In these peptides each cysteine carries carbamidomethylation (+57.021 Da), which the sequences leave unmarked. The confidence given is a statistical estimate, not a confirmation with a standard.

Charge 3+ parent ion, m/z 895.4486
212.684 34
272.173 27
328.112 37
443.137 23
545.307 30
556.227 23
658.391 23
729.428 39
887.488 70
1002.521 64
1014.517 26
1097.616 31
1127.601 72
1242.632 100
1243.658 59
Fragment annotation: 545.307 y5, 658.391 y6 +I, 729.428 y7 +A, 887.488 y9 +GT, 1002.521 y10 +D, 1014.517 b10, 1127.601 b11 +I, 1242.632 b12 +D, 1097.616 y11-18, 328.112 internal DPD, 443.137 internal DPDD, 556.227 internal PDDLD
Sequence: TAADVDRITAIDPDDLDGTAIAEAVR, probability 90%
Monoisotopic mass: 2683.3301 Da
Mass error: -2.3 ppm
Intensity explained: 82%
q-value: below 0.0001
Protein match: Uroporphyrinogen decarboxylase (hemE, A0ACD4B4V2)
Location: 103-128
Precursor neutral mass: 2683.324 Da
Residues whose order the peaks leave open: T1-A10, P13-L16, G18-T19, A22-R26

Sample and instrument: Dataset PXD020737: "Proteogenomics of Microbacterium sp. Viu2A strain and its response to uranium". The sample was taken from Microbacterium sp. Conditions of this sample: strain: Viu2A. Protease: trypsin. Instrument | Q Exactive HF.